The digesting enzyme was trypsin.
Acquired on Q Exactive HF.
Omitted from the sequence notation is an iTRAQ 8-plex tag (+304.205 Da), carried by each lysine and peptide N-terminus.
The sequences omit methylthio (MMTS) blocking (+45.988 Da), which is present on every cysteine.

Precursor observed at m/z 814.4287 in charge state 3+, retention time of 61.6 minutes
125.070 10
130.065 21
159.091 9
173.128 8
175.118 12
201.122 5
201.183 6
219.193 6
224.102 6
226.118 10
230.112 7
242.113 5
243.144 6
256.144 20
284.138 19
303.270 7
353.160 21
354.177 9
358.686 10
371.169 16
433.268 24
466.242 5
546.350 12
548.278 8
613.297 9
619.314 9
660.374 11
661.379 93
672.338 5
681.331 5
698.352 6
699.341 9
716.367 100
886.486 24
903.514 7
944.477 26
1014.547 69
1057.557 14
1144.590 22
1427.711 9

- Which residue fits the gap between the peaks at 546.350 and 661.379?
  Between the peaks lies a gap of 115.029, matching aspartate (D), for which the residue mass is 115.027.

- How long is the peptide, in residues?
  Number of residues: 21.

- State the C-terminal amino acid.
  Arginine [R].

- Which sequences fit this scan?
  QLDPGAQPWSIEVPAGTTGGR (99%)

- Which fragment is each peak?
  y1 = 175.118, y6 = 548.278, y7 = 619.314, y8 = 716.367, y8++ = 358.686, y10 = 944.477, y11 = 1057.557, y12 = 1144.590, y14 = 1427.711, b1 = 433.268, b2 = 546.350, b3 = 661.379, b6 = 886.486, b7 = 1014.547, y8-H2O = 698.352, y8-NH3 = 699.341, int. SI-CO = 173.128, int. SI = 201.122, int. QP = 226.118, int. AGT = 230.112, int. PW-CO = 256.144, int. PW = 284.138, int. PWS-H2O = 353.160, int. PGAQ = 354.177, int. PWS = 371.169, int. PWSIE = 613.297, W immonium = 159.091

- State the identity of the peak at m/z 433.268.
  The annotation at m/z 433.268 is b1, which stands for the first residue (Q), charge 1+.